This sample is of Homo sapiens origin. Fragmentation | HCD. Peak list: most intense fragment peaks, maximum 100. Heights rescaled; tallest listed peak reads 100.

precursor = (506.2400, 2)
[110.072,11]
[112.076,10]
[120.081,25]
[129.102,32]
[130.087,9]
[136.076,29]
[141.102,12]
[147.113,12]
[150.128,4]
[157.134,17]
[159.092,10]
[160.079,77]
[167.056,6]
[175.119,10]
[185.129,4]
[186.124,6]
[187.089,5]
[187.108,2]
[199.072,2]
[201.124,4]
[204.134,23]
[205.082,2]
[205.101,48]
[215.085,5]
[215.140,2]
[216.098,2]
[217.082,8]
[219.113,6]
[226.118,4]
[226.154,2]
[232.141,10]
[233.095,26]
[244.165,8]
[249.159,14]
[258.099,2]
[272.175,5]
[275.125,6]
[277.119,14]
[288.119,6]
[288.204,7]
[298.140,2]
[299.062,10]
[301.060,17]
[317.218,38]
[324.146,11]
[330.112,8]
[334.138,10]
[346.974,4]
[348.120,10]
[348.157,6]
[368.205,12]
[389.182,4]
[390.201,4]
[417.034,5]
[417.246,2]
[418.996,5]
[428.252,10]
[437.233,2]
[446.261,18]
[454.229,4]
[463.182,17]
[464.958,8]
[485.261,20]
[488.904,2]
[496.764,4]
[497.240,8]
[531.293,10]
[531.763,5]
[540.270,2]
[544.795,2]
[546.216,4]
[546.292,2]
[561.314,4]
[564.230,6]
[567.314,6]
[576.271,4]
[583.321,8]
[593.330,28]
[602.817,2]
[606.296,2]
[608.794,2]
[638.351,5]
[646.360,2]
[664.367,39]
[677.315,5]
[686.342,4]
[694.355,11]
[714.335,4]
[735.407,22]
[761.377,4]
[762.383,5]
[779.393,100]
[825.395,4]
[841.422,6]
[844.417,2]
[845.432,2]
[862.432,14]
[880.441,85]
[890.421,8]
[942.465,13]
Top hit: MTDAFELGK 0.90
PTMs: none | Elemental formula: C44H70N10O15S | Monoisotopic mass: 1010.4743 Da | Backbone bonds with an ion: 8 of 8 | Protein: Serpin B6 (SERPINB6, P35237) | Residues: 291-299 | Taxon: Homo sapiens | Precursor neutral mass: 1010.465 Da | Order taken from the database: none
Identified fragments: y1 +K = 147.113, y2 +G = 204.134, y3 +L = 317.218, y4 +E = 446.261, y5 +F = 593.330, y6 +A = 664.367, y7 +D = 779.393, y7++ = 390.201, y8 +T = 880.441, b2 +MT = 233.095, b3 +D = 348.120, y1-H2O = 129.102, y1-NH3 = 130.087, y2-H2O = 186.124, y2-NH3 = 187.108, y4-H2O = 428.252, y6-H2O = 646.360, y7-H2O = 761.377, y8-H2O = 862.432, b2-H2O = 215.085, b3-H2O = 330.112, a2 = 205.101, parent-H2O++ = 497.240, TD-H2O internal = 199.072, TD internal = 217.082, AF internal = 219.113, FE internal = 277.119, TDA internal = 288.119, DAF internal = 334.138, AFE internal = 348.157, DAFE internal = 463.182, imm. F = 120.081